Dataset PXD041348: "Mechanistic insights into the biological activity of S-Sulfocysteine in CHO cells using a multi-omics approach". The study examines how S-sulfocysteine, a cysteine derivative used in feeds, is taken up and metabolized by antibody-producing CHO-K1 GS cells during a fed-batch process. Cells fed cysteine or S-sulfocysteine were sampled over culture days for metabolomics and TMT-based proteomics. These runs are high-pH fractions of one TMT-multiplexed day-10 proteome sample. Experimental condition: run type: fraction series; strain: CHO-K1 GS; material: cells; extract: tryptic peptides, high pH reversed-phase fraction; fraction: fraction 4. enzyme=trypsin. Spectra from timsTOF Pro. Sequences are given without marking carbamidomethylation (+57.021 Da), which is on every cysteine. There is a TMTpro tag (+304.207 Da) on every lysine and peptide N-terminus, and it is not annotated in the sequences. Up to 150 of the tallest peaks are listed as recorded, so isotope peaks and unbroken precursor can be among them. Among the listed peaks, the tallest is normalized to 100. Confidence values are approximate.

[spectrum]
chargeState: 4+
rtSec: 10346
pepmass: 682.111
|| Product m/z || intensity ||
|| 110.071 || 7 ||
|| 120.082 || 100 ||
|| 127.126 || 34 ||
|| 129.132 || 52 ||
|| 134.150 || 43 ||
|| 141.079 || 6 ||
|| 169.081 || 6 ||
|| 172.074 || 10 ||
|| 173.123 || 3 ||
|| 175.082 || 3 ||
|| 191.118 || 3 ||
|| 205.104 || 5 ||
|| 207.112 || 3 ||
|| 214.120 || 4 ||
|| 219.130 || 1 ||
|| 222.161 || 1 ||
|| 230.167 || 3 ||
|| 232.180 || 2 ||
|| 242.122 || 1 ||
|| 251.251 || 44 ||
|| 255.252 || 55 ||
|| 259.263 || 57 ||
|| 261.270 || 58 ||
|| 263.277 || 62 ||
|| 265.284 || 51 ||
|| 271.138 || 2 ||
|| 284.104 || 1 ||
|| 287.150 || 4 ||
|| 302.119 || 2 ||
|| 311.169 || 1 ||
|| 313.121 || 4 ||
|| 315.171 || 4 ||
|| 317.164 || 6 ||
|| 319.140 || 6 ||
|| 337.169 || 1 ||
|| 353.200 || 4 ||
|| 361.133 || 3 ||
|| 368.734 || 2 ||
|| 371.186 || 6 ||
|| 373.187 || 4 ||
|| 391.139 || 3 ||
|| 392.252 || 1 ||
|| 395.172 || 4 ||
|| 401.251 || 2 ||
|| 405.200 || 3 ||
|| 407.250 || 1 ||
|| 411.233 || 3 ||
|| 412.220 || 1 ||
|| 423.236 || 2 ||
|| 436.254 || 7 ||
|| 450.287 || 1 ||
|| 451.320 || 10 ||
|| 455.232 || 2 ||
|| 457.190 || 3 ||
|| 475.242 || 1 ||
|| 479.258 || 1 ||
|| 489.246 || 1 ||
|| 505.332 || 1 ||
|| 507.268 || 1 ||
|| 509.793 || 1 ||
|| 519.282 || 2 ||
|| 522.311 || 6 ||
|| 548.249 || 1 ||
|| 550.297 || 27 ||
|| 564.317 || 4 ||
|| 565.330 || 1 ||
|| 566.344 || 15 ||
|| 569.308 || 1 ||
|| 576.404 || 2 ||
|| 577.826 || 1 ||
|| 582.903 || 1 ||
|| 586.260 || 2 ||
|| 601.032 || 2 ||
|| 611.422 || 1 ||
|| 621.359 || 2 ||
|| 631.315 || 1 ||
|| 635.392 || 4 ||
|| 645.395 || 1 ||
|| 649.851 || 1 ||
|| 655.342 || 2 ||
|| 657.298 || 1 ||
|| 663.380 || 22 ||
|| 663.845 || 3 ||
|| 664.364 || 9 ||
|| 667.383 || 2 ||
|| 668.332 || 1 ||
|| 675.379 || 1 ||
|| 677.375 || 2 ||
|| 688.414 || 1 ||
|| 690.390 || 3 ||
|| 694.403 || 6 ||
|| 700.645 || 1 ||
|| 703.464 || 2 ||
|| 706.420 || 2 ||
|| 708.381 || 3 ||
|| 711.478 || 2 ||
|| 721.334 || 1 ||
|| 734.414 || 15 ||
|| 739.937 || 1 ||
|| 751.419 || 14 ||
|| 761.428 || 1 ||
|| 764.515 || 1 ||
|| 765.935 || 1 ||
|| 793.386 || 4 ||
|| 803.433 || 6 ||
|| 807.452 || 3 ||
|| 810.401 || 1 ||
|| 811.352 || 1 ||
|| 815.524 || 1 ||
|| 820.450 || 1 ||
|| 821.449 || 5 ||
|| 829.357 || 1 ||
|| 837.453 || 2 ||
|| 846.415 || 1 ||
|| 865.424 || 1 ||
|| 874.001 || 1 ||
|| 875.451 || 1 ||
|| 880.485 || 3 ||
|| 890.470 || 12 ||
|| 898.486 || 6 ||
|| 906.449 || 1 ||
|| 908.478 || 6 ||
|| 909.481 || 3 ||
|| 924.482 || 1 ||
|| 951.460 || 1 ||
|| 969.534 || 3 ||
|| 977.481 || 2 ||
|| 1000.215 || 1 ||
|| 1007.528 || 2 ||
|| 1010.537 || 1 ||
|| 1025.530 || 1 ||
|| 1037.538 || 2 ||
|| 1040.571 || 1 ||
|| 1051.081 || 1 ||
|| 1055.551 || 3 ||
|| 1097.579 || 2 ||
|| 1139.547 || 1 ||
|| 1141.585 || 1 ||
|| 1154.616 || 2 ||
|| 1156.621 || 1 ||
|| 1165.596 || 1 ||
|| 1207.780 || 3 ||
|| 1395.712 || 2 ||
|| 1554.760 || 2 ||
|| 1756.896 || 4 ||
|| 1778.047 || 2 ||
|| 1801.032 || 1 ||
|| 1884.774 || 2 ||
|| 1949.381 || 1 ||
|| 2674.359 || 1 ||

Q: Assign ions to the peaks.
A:
imm(F): 120.08
reporter ion: 127.13
reporter ion: 129.13
reporter ion: 134.15
VNG internal: 271.14
NGF internal: 319.14
b1: 436.25
y1: 451.32
b2: 550.30
y2: 566.34
a3: 635.39
b3: 663.38
y3-NH3: 677.38
y3: 694.40
a4: 706.42
b4: 734.41
y4: 751.42
b5-H2O: 803.43
b5: 821.45
y5-H2O: 880.49
b6-H2O: 890.47
y5: 898.49
b6: 908.48
b6 iso1: 909.48
y6: 969.53
b7-H2O: 1037.54
y7: 1040.57
b7: 1055.55
b8: 1154.62
b14: 1756.90

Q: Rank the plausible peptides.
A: MNLASSFVNGFVNAAFGQDK
Probability correct: 0.99
Alternatives: none close